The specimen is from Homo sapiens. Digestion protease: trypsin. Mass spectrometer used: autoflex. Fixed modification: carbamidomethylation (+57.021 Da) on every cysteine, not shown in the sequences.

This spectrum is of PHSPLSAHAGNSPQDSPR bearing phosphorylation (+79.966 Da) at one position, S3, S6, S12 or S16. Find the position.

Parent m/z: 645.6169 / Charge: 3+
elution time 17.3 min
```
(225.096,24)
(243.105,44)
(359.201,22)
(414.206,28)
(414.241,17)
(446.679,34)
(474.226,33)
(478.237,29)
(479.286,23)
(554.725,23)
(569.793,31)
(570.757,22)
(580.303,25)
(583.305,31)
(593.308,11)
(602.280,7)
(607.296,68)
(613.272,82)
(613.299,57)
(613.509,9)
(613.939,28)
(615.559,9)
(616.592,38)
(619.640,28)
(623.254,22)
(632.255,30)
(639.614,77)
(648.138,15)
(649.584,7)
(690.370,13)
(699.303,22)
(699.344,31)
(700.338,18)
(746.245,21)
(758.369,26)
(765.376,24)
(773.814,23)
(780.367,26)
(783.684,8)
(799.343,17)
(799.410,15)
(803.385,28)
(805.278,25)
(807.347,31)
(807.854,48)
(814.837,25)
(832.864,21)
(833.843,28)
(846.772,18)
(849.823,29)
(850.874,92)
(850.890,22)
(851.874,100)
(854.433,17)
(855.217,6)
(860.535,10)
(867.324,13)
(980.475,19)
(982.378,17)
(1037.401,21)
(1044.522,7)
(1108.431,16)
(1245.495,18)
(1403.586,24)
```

y3 at 359.201, y4 at 474.226 and y6 at 699.344 will fit S12 but will not fit S16. Take b8^2+ at 414.206, b10^2+ at 478.237 and y10^2+ at 554.725: this evidence fits S12 and not S6. b8^2+ at 414.206, b10^2+ at 478.237 and y15^2+ at 807.347 can be explained by S12 but not by S3. The modification is located at S12, i.e. PHSPLSAHAGNS[+79.9663]PQDSPR.

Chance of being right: 0.99
Ion assignments: y3 at 359.201, y4 at 474.226, y5 at 602.280, y6 at 699.344, y9 at 1037.401, y10 at 1108.431, y10^2+ at 554.725, y11 at 1245.495, y11^2+ at 623.254, y13 at 1403.586, y15^2+ at 807.347, y16^2+ at 850.874, y17^3+ at 613.272, b7 at 690.370, b8^2+ at 414.206, b10^2+ at 478.237, y15-H3PO4^2+ at 758.369, p-H2O^3+ at 639.614, y15^2+ isotope at 807.854